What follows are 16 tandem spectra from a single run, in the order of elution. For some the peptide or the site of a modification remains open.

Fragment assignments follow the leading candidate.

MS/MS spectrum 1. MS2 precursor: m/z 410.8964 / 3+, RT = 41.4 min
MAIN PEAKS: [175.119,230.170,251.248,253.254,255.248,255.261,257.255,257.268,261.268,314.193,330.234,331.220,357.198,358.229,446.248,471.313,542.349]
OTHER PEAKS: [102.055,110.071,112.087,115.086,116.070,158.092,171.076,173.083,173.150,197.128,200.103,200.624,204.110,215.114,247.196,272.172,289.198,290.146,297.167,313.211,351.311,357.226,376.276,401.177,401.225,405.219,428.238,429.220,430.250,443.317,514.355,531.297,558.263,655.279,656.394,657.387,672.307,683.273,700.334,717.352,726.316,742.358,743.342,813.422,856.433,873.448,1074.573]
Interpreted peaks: 175.119 y1 +R, 331.220 y2 +R, 446.248 y3 +N(deam), 873.448 y7, 358.229 b1 +(tmt)-Q, 471.313 b2 +L, 542.349 b3 +A, 656.394 b4 +N, 158.092 y1-17, 313.211 y2-18, 314.193 y2-17, 428.238 y3-18, 429.220 y3-17, 215.114 y3-17^2+, 558.263 y4-17, 672.307 y5-17, 742.358 y6-18, 743.342 y6-17, 856.433 y7-17, 330.234 a1, 443.317 a2, 514.355 a3, 405.219 precursor-17^3+, 401.177 internal-EN(deam)R, 102.055 immonium E, 112.087 immonium R-17, 230.170 intact tag
What it could be:
1. (tmt)-QLANEN(deam)RR (99%)
Formula: C47[13C]4H88N17[15N]O17; Bond coverage: 7 of 7; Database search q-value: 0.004

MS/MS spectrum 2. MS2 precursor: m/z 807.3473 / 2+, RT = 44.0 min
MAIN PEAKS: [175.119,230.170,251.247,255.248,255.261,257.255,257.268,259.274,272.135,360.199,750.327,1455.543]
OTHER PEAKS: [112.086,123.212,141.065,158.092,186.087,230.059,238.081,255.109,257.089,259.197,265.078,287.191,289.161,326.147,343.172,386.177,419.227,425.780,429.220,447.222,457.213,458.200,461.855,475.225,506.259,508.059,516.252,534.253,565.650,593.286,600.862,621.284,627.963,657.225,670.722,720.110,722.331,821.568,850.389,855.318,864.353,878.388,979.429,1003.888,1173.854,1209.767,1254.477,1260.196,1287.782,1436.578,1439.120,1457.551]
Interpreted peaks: 175.119 y1 +R, 289.161 y2 +N, 360.199 y3 +A, 475.225 y4 +N(deam), 864.353 y8, 287.191 b1 +(tmt)-G, 447.222 b2 +C(cam), 534.253 b3 +S, 621.284 b4 +S, 750.327 b5 +E, 878.388 b7 +GA, 979.429 b8 +T, 1254.477 b10 +C(cam)N(deam), 158.092 y1-17, 272.135 y2-17, 343.172 y3-17, 457.213 y4-18, 458.200 y4-17, 259.197 a1, 419.227 a2, 506.259 a3, 593.286 a4, 722.331 a5, 850.389 a7, 186.087 internal-AN, 112.086 immonium R-17, 230.170 intact tag
What it could be:
1. (tmt)-GC(cam)SSEGATC(cam)N(deam)ANR (99%)
Formula: C57[13C]4H101N20[15N]O26S2; Bond coverage: 11 of 12; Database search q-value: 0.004

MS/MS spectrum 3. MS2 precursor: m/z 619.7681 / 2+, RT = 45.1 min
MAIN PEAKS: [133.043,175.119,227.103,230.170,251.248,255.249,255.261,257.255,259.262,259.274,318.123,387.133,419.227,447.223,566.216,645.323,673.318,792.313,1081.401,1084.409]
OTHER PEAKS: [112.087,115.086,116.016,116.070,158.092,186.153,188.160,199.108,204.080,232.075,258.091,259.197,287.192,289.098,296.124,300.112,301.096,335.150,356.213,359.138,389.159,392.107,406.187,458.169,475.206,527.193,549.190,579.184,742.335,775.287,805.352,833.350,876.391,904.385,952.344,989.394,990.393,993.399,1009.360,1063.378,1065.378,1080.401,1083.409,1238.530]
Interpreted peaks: 175.119 y1 +R, 335.150 y2 +C(cam), 406.187 y3 +A, 566.216 y4 +C(cam), 792.313 y6 +PE, 952.344 y7 +C(cam), 287.192 b1 +(tmt)-G, 447.223 b2 +C(cam), 673.318 b4 +PE, 833.350 b5 +C(cam), 904.385 b6 +A, 158.092 y1-17, 318.123 y2-17, 389.159 y3-17, 549.190 y4-17, 775.287 y6-17, 259.197 a1, 419.227 a2, 645.323 a4, 805.352 a5, 876.391 a6, 1238.530 precursor, 387.133 internal-C(cam)PE, 392.107 internal-C(cam)AC(cam), 458.169 internal-PEC(cam)A, 112.087 immonium R-17, 133.043 immonium C(cam), 230.170 intact tag
What it could be:
1. (tmt)-GC(cam)PEC(cam)AC(cam)R (99%)
Formula: C44[13C]4H80N15[15N]O16S3; Bond coverage: 6 of 7; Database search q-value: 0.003

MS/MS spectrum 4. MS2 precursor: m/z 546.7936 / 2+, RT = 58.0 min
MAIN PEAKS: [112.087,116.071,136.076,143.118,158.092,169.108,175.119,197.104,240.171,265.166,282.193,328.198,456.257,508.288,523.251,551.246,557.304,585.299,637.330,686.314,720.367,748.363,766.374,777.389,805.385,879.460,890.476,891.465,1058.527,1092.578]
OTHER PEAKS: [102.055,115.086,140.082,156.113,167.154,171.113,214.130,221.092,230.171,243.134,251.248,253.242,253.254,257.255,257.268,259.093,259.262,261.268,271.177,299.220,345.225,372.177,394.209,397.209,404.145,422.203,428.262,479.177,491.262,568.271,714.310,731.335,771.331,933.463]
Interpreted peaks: 175.119 y1 +R, 345.225 y3 +GI, 508.288 y4 +Y, 637.330 y5 +E, 766.374 y6 +E, 456.257 b2 +(tmt)-PE, 585.299 b3 +E, 748.363 b4 +Y, 805.385 b5 +G, 158.092 y1-17, 271.177 y2-17, 328.198 y3-17, 491.262 y4-17, 557.304 a3, 143.118 internal-GI-28, 171.113 internal-GI, 221.092 internal-YG, 259.093 internal-EE, 479.177 internal-EEYG, 102.055 immonium E, 112.087 immonium R-17, 136.076 immonium Y, 230.171 intact tag
What it could be:
1. (tmt)-PEEYGIR (90%)
Formula: C46[13C]4H78N11[15N]O15; Bond coverage: 6 of 6; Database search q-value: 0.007

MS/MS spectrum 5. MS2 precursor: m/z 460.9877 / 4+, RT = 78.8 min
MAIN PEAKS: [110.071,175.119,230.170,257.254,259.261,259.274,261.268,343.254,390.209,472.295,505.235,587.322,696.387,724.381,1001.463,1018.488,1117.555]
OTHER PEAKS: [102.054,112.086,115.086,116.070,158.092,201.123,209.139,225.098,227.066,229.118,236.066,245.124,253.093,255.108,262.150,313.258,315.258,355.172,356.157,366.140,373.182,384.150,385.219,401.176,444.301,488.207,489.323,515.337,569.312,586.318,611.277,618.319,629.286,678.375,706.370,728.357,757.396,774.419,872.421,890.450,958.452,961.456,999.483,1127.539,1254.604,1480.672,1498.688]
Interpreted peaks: 175.119 y1 +R, 262.150 y2 +S, 390.209 y3 +Q, 505.235 y4 +D, 618.319 y5 +L, 774.419 y6 +R, 1018.488 y8 +ED, 1117.555 y9 +V, 1254.604 y10 +H, 1498.688 y12 +ED, 343.254 b1 +(tmt)-L, 472.295 b2 +E, 587.322 b3 +D, 724.381 b4 +H, 158.092 y1-17, 245.124 y2-17, 373.182 y3-17, 488.207 y4-17, 757.396 y6-17, 872.421 y7-17, 1001.463 y8-17, 1480.672 y12-18, 569.312 b3-18, 706.370 b4-18, 315.258 a1, 444.301 a2, 696.387 a4, 201.123 internal-VE-28, 225.098 internal-DH-28, 229.118 internal-VE, 253.093 internal-DH, 385.219 internal-DRL, 401.176 internal-EDR, 102.054 immonium E, 110.071 immonium H, 112.086 immonium R-17, 230.170 intact tag
What it could be:
1. (tmt)-LEDHVEDRLDQSR (75%)

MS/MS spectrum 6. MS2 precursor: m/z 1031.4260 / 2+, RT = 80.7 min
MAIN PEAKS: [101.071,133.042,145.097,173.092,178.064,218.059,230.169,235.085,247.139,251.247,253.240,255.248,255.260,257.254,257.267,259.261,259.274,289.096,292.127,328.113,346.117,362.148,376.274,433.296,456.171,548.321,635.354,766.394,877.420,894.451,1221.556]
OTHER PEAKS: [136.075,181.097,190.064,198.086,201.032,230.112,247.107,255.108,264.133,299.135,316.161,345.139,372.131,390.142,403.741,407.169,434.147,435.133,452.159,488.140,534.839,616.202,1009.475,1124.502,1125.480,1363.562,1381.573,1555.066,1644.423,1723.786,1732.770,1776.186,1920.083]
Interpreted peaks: 376.274 y1 +K(tmt), 433.296 y2 +G, 548.321 y3 +D, 635.354 y4 +S, 766.394 y5 +M, 894.451 y6 +Q, 1009.475 y7 +D, 1124.502 y8 +D, 1221.556 y9 +P, 1381.573 y10 +C(cam), 173.092 b2 +TA, 230.112 b3 +G, 390.142 b4 +C(cam), 877.420 y6-17, 372.131 b4-18, 145.097 a2, 362.148 a4, 289.096 internal-AGC(cam), 328.113 internal-PDD, 346.117 internal-GC(cam)Q, 452.159 internal-C(cam)QY, 456.171 internal-PDDQ, 488.140 internal-C(cam)PDD, 101.071 immonium Q, 133.042 immonium C(cam), 136.075 immonium Y, 230.169 intact tag
What it could be:
1. TAGC(cam)QYC(cam)PDDQMSDGK(tmt) (99%)
Formula: C79[13C]4H129N22[15N]O32S3; Bond coverage: 13 of 15; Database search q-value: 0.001

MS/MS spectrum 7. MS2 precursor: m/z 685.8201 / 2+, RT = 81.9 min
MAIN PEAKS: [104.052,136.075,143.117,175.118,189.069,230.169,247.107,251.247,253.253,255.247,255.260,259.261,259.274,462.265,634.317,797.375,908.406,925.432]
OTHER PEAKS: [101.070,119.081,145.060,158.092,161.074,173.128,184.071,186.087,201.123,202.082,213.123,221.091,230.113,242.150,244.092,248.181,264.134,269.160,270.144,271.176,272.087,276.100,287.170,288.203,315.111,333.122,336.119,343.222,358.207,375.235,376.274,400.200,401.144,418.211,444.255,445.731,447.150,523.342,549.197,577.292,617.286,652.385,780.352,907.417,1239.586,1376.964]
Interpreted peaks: 175.118 y1 +R, 288.203 y2 +L, 375.235 y3 +S, 462.265 y4 +S, 577.292 y5 +D, 634.317 y6 +G, 797.375 y7 +Y, 925.432 y8 +Q, 1239.586 y12, 189.069 b2 +MG, 276.100 b3 +S, 333.122 b4 +G, 158.092 y1-17, 271.176 y2-17, 358.207 y3-17, 444.255 y4-18, 617.286 y6-17, 780.352 y7-17, 907.417 y8-18, 908.406 y8-17, 315.111 b4-18, 161.074 a2, 145.060 internal-GS, 173.128 internal-SL-28, 184.071 internal-GSG-18, 201.123 internal-SL, 202.082 internal-GSG, 221.091 internal-YG, 242.150 internal-IQ, 336.119 internal-YGD, 101.070 immonium Q, 104.052 immonium M, 136.075 immonium Y
What it could be:
1. MGSGIQYGDSSLR (99%)
Formula: C56H91N17O21S; Bond coverage: 12 of 12; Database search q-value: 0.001

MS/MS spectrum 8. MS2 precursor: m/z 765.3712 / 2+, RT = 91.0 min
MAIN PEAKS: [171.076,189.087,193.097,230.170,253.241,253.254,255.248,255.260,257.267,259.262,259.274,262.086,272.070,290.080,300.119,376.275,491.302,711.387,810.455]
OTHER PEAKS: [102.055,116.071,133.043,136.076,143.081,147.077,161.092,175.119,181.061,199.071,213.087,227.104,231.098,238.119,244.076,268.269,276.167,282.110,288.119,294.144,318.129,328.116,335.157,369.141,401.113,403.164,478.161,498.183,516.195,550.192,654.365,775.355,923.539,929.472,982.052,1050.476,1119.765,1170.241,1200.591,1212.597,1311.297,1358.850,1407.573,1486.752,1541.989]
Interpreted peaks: 376.275 y1 +K(tmt), 491.302 y2 +D, 654.365 y3 +Y, 711.387 y4 +G, 810.455 y5 +V, 923.539 y6 +I, 189.087 b2 +ST, 318.129 b3 +E, 478.161 b4 +C(cam), 171.076 b2-18, 300.119 b3-18, 161.092 a2, 403.164 internal-C(cam)EI, 102.055 immonium E, 133.043 immonium C(cam), 136.076 immonium Y, 230.170 intact tag
What it could be:
1. STEC(cam)EIVGYDK(tmt) (99%)
Formula: C62[13C]4H105N14[15N]O24S; Bond coverage: 9 of 10; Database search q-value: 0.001

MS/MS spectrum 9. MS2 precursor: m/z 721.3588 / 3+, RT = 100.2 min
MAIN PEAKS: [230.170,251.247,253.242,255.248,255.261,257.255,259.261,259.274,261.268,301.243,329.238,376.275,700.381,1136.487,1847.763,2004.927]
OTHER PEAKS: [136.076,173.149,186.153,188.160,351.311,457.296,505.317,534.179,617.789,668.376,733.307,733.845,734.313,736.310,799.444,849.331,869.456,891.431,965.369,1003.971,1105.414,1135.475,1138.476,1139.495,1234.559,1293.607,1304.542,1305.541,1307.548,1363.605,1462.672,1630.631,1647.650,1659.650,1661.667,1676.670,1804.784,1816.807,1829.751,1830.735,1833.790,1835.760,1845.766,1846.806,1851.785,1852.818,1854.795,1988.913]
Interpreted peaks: 376.275 y1 +K(tmt), 505.317 y2 +E, 668.376 y3 +Y, 869.456 y5 +NS, 1234.559 y8 +VE(na)D, 617.789 y8^2+, 1363.605 y9 +E, 1462.672 y10 +V, 329.238 b1 +(tmt)-V, 457.296 b2 +Q, 700.381 b4 +QD, 799.444 b5 +V, 1293.607 b9, 1816.807 y13-17, 301.243 a1, 136.076 immonium Y, 230.170 intact tag
What it could be:
1. (tmt)-VQQDVEVEDNSYEK(tmt) + a sodium ion in place of a proton (+21.982 Da) (site open) (40%)

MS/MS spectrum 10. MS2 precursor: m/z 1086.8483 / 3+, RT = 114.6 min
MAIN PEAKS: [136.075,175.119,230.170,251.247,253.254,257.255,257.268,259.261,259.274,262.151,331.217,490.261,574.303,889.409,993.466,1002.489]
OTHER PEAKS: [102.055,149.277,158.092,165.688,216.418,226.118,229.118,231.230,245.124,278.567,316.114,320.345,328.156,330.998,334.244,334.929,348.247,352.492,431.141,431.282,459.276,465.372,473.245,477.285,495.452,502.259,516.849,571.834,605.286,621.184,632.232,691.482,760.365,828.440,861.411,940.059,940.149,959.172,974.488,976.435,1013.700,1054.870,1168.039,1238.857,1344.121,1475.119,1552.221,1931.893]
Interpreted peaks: 175.119 y1 +R, 262.151 y2 +S, 490.261 y4 +LD, 605.286 y5 +D, 993.466 y8 +PQY, 331.217 b1 +(tmt)-T, 459.276 b2 +Q, 574.303 b3 +N(deam), 760.365 b5 +GE, 889.409 b6 +E, 1002.489 b7 +I, 158.092 y1-17, 245.124 y2-17, 976.435 y8-17, 431.282 a2, 861.411 a6, 226.118 internal-PQ, 229.118 internal-LD, 316.114 internal-GEE, 431.141 internal-N(deam)GEE, 473.245 internal-TNTR, 102.055 immonium E, 136.075 immonium Y, 230.170 intact tag
What it could be:
1. (tmt)-TQN(deam)GEEIYTNANLDTNTRPQYDLDSR (90%)
Formula: C133[13C]4H213N38[15N]O53; Bond coverage: 11 of 25; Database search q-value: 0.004

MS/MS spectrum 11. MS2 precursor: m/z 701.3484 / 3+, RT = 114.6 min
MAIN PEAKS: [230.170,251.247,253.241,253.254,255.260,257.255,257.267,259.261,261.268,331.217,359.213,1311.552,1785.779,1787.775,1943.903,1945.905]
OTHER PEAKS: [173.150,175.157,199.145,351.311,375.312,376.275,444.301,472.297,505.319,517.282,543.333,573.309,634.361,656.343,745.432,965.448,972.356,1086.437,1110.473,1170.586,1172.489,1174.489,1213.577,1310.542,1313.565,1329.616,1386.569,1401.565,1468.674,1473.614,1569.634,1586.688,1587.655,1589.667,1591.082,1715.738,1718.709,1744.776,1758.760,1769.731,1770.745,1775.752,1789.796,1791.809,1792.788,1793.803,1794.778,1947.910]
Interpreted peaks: 376.275 y1 +K(tmt), 505.319 y2 +E, 634.361 y3 +E, 1329.616 y9, 359.213 b1 +(tmt)-E, 472.297 b2 +L, 543.333 b3 +A, 1468.674 b11, 331.217 a1, 444.301 a2, 230.170 intact tag
What it could be:
1. (tmt)-ELATEC(cam)GVELDEEK(tmt), carrying a sodium ion in place of a proton (+21.982 Da) at an undetermined site (40%)

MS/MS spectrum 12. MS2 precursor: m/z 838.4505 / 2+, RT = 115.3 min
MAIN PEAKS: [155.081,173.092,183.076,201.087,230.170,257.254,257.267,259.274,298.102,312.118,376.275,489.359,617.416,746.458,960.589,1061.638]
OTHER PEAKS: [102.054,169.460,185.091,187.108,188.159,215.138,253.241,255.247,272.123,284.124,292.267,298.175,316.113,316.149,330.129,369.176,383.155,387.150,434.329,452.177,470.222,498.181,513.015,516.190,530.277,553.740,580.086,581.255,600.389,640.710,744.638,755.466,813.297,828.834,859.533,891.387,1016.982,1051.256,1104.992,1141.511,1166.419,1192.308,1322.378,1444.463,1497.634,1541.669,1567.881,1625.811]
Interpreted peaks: 376.275 y1 +K(tmt), 489.359 y2 +I, 617.416 y3 +Q, 746.458 y4 +E, 859.533 y5 +L, 960.589 y6 +T, 1061.638 y7 +T, 201.087 b2 +EA, 330.129 b3 +E, 516.190 b5 +AD, 600.389 y3-17, 183.076 b2-18, 312.118 b3-18, 383.155 b4-18, 498.181 b5-18, 102.054 a1, 173.092 a2, 215.138 internal-TL, 272.123 internal-AEA, 298.102 internal-EAD-18, 316.113 internal-EAD, 316.149 internal-DVT, 387.150 internal-AEAD, 230.170 intact tag
What it could be:
1. EAEADVTTLEQIK(tmt) (99%)
Formula: C69[13C]4H123N16[15N]O27; Bond coverage: 10 of 12; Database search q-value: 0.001

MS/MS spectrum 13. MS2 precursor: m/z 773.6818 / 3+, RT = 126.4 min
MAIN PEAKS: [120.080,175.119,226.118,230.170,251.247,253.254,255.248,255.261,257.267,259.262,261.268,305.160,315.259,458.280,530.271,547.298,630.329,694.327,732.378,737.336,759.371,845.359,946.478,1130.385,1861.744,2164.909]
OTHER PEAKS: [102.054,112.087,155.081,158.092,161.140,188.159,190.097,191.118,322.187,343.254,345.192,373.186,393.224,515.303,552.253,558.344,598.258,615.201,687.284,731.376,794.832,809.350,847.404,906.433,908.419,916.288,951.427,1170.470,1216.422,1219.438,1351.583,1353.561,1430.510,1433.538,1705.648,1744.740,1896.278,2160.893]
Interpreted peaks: 175.119 y1 +R, 322.187 y2 +F, 393.224 y3 +A, 547.298 y5 +PG, 732.378 y7 +GQ, 847.404 y8 +D, 946.478 y9 +V, 845.359 y15^2+, 1861.744 y17 +GD, 343.254 b1 +(tmt)-I, 458.280 b2 +D, 515.303 b3 +G, 630.329 b4 +D, 759.371 b5 +E, 906.433 b6 +F, 158.092 y1-17, 305.160 y2-17, 530.271 y5-17, 598.258 y11-17^2+, 315.259 a1, 731.376 a5, 226.118 internal-PGA, 373.186 internal-PGAF, 102.054 immonium E, 112.087 immonium R-17, 120.080 immonium F, 230.170 intact tag
What it could be:
1. (tmt)-IDGDEFSNEDVDGQPGAFR with a sodium ion in place of a proton (+21.982 Da); the site is not settled (90%)

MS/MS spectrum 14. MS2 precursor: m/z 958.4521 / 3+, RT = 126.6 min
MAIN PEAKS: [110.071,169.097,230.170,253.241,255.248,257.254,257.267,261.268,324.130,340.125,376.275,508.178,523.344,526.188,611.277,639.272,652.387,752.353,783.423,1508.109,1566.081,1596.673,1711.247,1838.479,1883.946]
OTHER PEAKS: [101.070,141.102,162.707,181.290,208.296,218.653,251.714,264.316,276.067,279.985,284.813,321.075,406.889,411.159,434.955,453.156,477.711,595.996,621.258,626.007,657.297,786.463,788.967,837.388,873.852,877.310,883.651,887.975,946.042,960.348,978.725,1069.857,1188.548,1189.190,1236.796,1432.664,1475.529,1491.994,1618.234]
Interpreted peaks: 376.275 y1 +K(tmt), 523.344 y2 +F, 652.387 y3 +E, 783.423 y4 +M, 324.130 b3 +ADH, 411.159 b4 +S, 526.188 b5 +D, 639.272 b6 +I, 752.353 b7 +I, 508.178 b5-18, 621.258 b6-18, 611.277 a6, 340.125 internal-DHS, 101.070 immonium Q, 110.071 immonium H, 230.170 intact tag
What it could be:
1. ADHSDIIQPSQPATGDNDDLMEFK(tmt) (90%)
Formula: C119[13C]4H190N31[15N]O45S; Bond coverage: 9 of 23; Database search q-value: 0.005

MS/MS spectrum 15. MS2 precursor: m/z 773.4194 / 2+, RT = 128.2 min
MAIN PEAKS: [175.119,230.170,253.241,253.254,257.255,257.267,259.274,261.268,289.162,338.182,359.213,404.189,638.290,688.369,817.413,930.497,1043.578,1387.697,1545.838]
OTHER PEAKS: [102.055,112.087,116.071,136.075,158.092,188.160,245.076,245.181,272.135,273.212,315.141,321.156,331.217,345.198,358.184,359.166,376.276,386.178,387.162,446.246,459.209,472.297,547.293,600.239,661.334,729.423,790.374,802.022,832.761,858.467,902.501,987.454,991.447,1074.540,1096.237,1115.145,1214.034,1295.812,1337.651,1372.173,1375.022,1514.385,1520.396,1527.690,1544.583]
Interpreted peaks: 175.119 y1 +R, 289.162 y3 +GG, 404.189 y4 +N(deam), 729.423 y7 +LLV, 858.467 y8 +E, 1074.540 y10 +TD, 359.213 b1 +(tmt)-E, 472.297 b2 +I, 688.369 b4 +TD, 817.413 b5 +E, 930.497 b6 +L, 1043.578 b7 +L, 158.092 y1-17, 272.135 y3-17, 386.178 y4-18, 387.162 y4-17, 331.217 a1, 902.501 a6, 1545.838 precursor, 245.076 internal-DE, 459.209 internal-ITDE, 102.055 immonium E, 112.087 immonium R-17, 230.170 intact tag
What it could be:
1. (tmt)-EITDELLVN(deam)GGR (99%)
Formula: C63[13C]4H113N16[15N]O24; Bond coverage: 9 of 11; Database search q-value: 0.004

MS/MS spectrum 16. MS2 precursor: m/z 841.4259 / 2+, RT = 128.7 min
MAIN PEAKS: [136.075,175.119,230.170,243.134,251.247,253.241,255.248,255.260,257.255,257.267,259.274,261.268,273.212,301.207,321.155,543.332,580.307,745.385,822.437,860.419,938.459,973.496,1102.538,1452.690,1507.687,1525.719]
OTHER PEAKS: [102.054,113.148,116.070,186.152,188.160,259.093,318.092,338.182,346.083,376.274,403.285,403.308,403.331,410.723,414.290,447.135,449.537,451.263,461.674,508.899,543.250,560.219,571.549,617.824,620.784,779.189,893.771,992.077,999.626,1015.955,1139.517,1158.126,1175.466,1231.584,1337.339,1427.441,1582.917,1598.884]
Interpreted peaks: 175.119 y1 +R, 338.182 y2 +Y, 451.263 y3 +I, 580.307 y4 +Q(deam), 822.437 y6 +LE, 1139.517 y9 +SDD, 301.207 b1 +(tmt)-A, 414.290 b2 +L, 543.332 b3 +E, 745.385 b5 +SD, 860.419 b6 +D, 973.496 b7 +L, 1102.538 b8 +E, 1231.584 b9 +Q(deam), 321.155 y2-17, 273.212 a1, 318.092 internal-SDD, 447.135 internal-ESDD, 102.054 immonium E, 136.075 immonium Y, 230.170 intact tag
What it could be:
1. (tmt)-ALESDDLEQ(deam)IYR (99%)
Formula: C70[13C]4H117N16[15N]O27; Bond coverage: 10 of 11; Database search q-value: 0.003

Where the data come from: The sample under study is from Mytilus galloprovincialis. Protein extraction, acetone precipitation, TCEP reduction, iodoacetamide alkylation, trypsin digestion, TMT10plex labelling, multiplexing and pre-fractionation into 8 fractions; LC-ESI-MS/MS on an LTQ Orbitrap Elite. Enzyme used for proteolysis: trypsin. The peptides were measured on LTQ Orbitrap Elite.